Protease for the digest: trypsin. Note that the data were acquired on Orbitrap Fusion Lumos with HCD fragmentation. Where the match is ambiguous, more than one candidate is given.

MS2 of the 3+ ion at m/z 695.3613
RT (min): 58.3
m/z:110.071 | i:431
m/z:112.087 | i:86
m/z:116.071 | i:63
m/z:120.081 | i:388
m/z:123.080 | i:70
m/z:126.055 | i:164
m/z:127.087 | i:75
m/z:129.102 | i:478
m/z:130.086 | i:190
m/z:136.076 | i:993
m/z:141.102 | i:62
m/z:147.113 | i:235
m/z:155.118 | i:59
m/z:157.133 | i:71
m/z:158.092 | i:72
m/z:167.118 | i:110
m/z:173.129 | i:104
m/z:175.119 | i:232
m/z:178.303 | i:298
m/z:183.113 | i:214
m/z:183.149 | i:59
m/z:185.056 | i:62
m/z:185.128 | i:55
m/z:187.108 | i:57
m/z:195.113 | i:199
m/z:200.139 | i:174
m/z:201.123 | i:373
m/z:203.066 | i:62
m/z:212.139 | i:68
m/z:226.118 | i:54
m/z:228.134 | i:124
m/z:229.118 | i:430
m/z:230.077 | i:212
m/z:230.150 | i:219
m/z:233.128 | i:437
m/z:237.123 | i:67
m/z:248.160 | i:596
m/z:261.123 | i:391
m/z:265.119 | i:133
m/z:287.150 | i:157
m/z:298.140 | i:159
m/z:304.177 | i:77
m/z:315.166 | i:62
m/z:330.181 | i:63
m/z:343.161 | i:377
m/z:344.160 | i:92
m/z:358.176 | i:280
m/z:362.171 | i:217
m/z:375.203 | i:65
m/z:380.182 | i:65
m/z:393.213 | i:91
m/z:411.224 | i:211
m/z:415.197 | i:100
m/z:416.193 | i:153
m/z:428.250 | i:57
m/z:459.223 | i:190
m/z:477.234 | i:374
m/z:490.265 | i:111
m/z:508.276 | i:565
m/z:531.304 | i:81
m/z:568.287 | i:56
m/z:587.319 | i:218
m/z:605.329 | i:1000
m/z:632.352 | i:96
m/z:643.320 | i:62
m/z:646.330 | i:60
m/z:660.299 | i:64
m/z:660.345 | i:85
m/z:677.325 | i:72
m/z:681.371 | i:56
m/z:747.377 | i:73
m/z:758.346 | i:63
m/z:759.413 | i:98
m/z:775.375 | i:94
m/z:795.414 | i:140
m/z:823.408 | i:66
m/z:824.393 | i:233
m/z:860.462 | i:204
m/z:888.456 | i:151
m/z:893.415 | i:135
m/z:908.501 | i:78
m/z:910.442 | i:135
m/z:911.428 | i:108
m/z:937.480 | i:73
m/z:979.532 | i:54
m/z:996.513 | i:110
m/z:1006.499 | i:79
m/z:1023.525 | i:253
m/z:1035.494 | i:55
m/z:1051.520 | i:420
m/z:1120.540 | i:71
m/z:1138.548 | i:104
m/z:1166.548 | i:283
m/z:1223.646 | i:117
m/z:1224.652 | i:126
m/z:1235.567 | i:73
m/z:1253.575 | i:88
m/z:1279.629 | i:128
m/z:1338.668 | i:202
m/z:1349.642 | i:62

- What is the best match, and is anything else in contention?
  IDNIFREYIDSLPPYTK - 99%

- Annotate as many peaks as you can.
  147.11 -> y1 +K, 248.16 -> y2 +T, 411.22 -> y3 +Y, 508.28 -> y4 +P, 605.33 -> y5 +P, 229.12 -> b2 +ID, 343.16 -> b3 +N, 759.41 -> b6 +IFR, 888.46 -> b7 +E, 1051.52 -> b8 +Y, 1279.63 -> b10 +ID, 129.10 -> y1-H2O, 130.09 -> y1-NH3, 230.15 -> y2-H2O, 116.07 -> y2-NH3(2+), 393.21 -> y3-H2O, 490.27 -> y4-H2O, 587.32 -> y5-H2O, 1349.64 -> b11-NH3, 910.44 -> b15-NH3(2+), 201.12 -> a2, 315.17 -> a3, 860.46 -> a7, 1023.53 -> a8, 167.12 -> internal PP-CO, 185.06 -> internal DS-H2O, 195.11 -> internal PP, 200.14 -> internal NI-CO, 203.07 -> internal DS, 228.13 -> internal NI, 230.08 -> internal DN, 233.13 -> internal PY-CO, 237.12 -> internal YT-CO, 261.12 -> internal PY, 265.12 -> internal YT, 304.18 -> internal FR, 344.16 -> internal PYT-H2O, 358.18 -> internal PPY, 362.17 -> internal PYT, 375.20 -> internal NIF, 459.22 -> internal PPYT, 531.30 -> internal NIFR, 112.09 -> Imm-R-NH3, 120.08 -> Imm-F, 136.08 -> Imm-Y

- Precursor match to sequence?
  theoretical_mz=695.3615; error=-0.3 ppm.

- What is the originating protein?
  Cryptocyanin (O3P69_003807, A0AAW0UFM7), residues 428 to 444.

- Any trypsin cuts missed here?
  The sequence shows 1: after R6.

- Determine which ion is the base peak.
  m/z 605.329 is labelled y5, which refers to the last 5 residues (PPYTK), charge 1+.